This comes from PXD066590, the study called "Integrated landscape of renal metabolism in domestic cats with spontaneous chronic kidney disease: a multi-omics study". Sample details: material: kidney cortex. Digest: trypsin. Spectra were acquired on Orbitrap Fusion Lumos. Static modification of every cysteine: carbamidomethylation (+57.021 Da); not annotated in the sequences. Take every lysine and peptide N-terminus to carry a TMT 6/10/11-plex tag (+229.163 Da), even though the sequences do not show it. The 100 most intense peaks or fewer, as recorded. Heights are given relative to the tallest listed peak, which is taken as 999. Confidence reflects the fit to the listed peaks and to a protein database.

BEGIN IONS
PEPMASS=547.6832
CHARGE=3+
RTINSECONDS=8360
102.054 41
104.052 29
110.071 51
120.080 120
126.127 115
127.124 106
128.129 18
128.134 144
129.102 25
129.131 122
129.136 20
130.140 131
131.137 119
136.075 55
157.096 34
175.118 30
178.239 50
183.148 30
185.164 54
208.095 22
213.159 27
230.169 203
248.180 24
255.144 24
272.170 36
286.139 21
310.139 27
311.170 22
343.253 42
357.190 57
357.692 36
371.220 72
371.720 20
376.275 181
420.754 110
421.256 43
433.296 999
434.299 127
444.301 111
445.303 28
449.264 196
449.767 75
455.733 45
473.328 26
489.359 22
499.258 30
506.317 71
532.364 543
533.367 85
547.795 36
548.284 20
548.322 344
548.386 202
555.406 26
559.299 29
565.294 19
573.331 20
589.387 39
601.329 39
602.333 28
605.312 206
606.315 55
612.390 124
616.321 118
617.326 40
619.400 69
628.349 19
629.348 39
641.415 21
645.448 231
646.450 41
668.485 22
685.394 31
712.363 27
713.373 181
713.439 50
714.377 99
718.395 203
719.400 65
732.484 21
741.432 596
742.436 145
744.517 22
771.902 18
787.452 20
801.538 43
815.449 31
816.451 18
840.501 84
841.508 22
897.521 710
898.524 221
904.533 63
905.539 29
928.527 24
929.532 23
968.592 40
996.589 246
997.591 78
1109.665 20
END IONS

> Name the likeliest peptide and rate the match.
ITPAEVGVLVGK - 0.99

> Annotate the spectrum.
102.054 [immonium E] | 126.127 [reporter] | 127.124 [reporter] | 128.129 [reporter] | 128.134 [reporter] | 129.102 [VG-28 internal] | 129.131 [reporter] | 129.136 [reporter] | 130.140 [reporter] | 131.137 [reporter] | 157.096 [VG internal] | 185.164 [VL-28 internal] | 213.159 [VL internal] | 230.169 [tag ion] | 286.139 [EVG internal] | 343.253 [b1] | 376.275 [y1] | 433.296 [y2] | 434.299 [y2 13C] | 444.301 [b2] | 445.303 [b2 13C] | 506.317 [y8-18^2] | 532.364 [y3] | 533.367 [y3 13C] | 612.390 [b4] | 645.448 [y4] | 646.450 [y4 13C] | 713.439 [a5] | 741.432 [b5] | 742.436 [b5 13C] | 744.517 [y5] | 801.538 [y6] | 840.501 [b6] | 841.508 [b6 13C] | 897.521 [b7] | 898.524 [b7 13C] | 968.592 [a8] | 996.589 [b8] | 997.591 [b8 13C] | 1109.665 [b9]